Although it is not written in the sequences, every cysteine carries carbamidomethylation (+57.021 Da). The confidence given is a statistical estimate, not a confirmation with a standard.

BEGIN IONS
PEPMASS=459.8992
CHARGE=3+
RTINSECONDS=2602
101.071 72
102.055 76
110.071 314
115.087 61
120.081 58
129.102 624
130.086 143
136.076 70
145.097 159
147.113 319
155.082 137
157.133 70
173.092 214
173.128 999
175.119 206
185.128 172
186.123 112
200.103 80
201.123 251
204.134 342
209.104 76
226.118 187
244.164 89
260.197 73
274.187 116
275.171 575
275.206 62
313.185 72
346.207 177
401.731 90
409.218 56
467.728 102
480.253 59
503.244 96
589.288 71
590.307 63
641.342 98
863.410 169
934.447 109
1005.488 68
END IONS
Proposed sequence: SLATAAGSEDAEKK - 99%
Monoisotopic mass: 1376.6783 Da; Error: -1.9 ppm; From protein: Y-box-binding protein 3 (YBX3, P16989); Protein positions: 72-85
Fragment ions: 102.055 is imm(E) | 129.102 is y1-H2O | 130.086 is y1-NH3 | 147.113 is y1 | 173.128 is a2 | 200.103 is AAG internal | 201.123 is b2 | 244.164 is a3 | 275.206 is y2 | 467.728 is y9++ | 503.244 is y10++ | 589.288 is y12++ | 863.410 is y8 | 934.447 is y9 | 1005.488 is y10

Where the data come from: Sample origin: Homo sapiens. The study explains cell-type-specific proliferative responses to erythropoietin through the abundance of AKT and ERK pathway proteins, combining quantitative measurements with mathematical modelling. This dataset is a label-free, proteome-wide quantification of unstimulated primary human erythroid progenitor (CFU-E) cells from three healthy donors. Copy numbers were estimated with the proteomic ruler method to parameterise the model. Conditions of this sample: strain: primary erythroid progenitor (CFU-E) cells; material: whole cell lysate; clinical group: healthy donor; treatment: unstimulated, growth factor deprived; method: label-free LC-MS/MS, Q Exactive. Fragmentation type: HCD.